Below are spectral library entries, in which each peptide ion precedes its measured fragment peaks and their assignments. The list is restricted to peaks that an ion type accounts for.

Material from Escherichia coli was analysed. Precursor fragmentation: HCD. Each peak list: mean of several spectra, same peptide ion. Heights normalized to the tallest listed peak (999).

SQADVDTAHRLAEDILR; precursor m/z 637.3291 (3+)
216.098;999 [b2] 847.943;772 [y15^2] 175.119;612 [y1] 401.287;451 [y3] 647.864;389 [y11^2]
754.910;356 [y13^2] 812.423;330 [y14^2] 705.378;273 [y12^2] 199.071;181 [b2-NH3] 287.135;163 [b3]
198.088;129 [b2-H2O] 516.313;109 [y4]
P(correct): 99%

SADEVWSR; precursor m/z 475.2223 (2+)
131.082;999 [a2] 159.076;476 [b2] 448.230;364 [y3] 547.298;234 [y4] 84.045;183 [imm. E-H2O]
72.081;168 [imm. V] 274.103;167 [b3] 175.119;165 [y1] 245.077;164 [int. DE] 791.368;128 [y6]
262.151;113 [y2] 676.340;106 [y5] 217.082;67 [int. DE-CO] 403.146;61 [b4] 159.092;52 [imm. W]
344.144;49 [int. DEV] 187.071;41 [int. AD] 431.203;41 [y3-NH3] 245.124;34 [y2-NH3] 141.066;29 [b2-H2O]
P(correct): 99%

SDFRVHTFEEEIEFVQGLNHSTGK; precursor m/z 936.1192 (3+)
689.312;999 [b11^2] 810.376;760 [b13^2] 813.428;539 [y8] 924.462;443 [y9-NH3] 1187.627;361 [y11]
1040.556;335 [y10] 941.487;319 [y9] 1316.672;316 [y12] 883.911;309 [b14^2] 745.854;301 [b12^2]
624.790;262 [b10^2] 1377.618;185 [b11] 742.368;160 [b6] 560.265;158 [b9^2] 643.321;153 [y6]
529.278;140 [y5] 923.479;140 [y9-H2O] 706.371;134 [y13-H2O^2] 392.217;132 [y4] 1619.749;129 [b13]
588.282;122 [b5-NH3] 796.393;122 [y8-NH3] 801.370;115 [b13-H2O^2] 933.446;110 [b15^2] 868.774;98 [y22^3]
990.485;96 [b8] 930.456;95 [p-NH3^3] 1299.653;90 [y12-NH3] 1429.756;89 [y13] 1119.531;89 [b9]
462.735;86 [y9-NH3^2] 1490.702;85 [b12] 1170.599;84 [y11-NH3]
P(correct): 99%

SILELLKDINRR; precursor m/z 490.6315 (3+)
635.388;999 [y10^2] 173.129;840 [a2] 578.846;347 [y9^2] 514.325;247 [y8^2] 201.124;203 [b2]
175.120;104 [y1] 626.877;84 [y10-NH3^2] 457.782;80 [y7^2] 279.679;62 [y4^2] 558.350;57 [y4]
570.338;50 [b10^2] 569.841;49 [y9-H2O^2] 423.928;49 [y10^3] 401.241;35 [y6^2] 656.350;30 [y5-NH3]
244.133;28 [int. KD] 102.056;22 [imm. E] 784.447;22 [y6-NH3] 626.386;21 [y10-H2O^2] 112.088;21 [imm. R-NH3]
505.812;20 [y8-NH3^2] 314.209;19 [b3] 691.931;17 [y11^2] 673.377;16 [y5] 541.325;12 [y4-NH3]
443.253;11 [b4] 897.532;10 [y7-NH3]
P(correct): 99%